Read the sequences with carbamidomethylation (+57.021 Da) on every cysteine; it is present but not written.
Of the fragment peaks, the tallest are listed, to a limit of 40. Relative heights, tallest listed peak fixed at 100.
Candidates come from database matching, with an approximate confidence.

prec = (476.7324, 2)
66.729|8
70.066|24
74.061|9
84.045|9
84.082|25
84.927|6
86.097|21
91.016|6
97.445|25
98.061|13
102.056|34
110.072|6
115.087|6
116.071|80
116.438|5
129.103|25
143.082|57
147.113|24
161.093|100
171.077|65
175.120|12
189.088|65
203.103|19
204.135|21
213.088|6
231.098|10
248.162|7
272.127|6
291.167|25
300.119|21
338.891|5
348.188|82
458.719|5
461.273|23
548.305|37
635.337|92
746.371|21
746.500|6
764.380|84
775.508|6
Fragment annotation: {"y1 +K": 147.113, "y2 +G": 204.135, "y3 +S": 291.167, "y4 +G": 348.188, "y5 +I": 461.273, "y6 +S": 548.305, "y7 +S": 635.337, "y8 +E": 764.380, "b2 +ST": 189.088, "y1-H2O": 129.103, "y8-H2O": 746.371, "b2-H2O": 171.077, "b3-H2O": 300.119, "a2": 161.093, "int(TE-CO)": 203.103, "int(TE-H2O)": 213.088, "int(TE)": 231.098, "imm. T": 74.061, "imm. E-H2O": 84.045, "imm. K-NH3": 84.082, "imm. L/I": 86.097, "imm. E": 102.056}
Potential peptides:
1. STESSIGSGK (99%)
Modified residues: none
Calculated monoisotopic mass: 951.4509 Da
Backbone bonds with an ion: 8 of 9
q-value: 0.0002
Taxon: Mus musculus
Residues the ladder does not order: S1-T2

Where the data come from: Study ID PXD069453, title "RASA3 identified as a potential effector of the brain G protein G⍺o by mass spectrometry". The specimen is from Mus musculus. Sample conditions: material: whole brain lysate immunoprecipitate; treatment: anti-Gαo IP, GDP; dose: 100 µM nucleotide; extract: gel plug in-gel tryptic digest. Protease used: trypsin. Fragmentation was carried out by HCD, with Q Exactive Plus as the instrument.